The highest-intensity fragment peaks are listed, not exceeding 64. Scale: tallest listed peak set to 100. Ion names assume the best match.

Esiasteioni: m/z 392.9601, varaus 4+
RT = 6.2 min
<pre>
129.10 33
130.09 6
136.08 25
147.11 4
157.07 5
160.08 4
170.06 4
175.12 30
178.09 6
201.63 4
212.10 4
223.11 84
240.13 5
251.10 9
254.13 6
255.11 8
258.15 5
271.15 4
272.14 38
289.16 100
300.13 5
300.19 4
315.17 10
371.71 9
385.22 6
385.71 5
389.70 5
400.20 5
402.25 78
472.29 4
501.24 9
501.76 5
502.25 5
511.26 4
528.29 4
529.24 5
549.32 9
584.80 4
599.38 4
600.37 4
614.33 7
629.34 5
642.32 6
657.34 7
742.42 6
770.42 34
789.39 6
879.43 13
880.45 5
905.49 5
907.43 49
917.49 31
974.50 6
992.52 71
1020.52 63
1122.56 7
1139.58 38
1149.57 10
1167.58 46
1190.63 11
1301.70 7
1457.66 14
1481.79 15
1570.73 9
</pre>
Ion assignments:
175.12 → y1 +R
289.16 → y2 +N
402.25 → y3 +I
201.63 → y3²⁺
549.32 → y4 +F
1190.63 → y9
1481.79 → y11 +YK
251.10 → b2 +SY
389.70 → b6²⁺
907.43 → b7 +E
1020.52 → b8 +L
1167.58 → b9 +F
271.15 → y2-H2O
272.14 → y2-NH3
385.22 → y3-NH3
1301.70 → y10-NH3
501.76 → b8-H2O²⁺
502.25 → b8-NH3²⁺
1149.57 → b9-H2O
223.11 → a2
879.43 → a7
992.52 → a8
1139.58 → a9
240.13 → internal KE-H2O
258.15 → internal KE
400.20 → internal ENR
529.24 → internal ENRE
136.08 → immonium Y
Proposed sequence: SYKENRELFINR - 0.99
Mods: none | Molecular formula: C69H109N21O21 | Intensity explained: 72% | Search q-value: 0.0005

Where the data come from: Enzyme: trypsin. Tandem mass spectra were obtained on Q Exactive.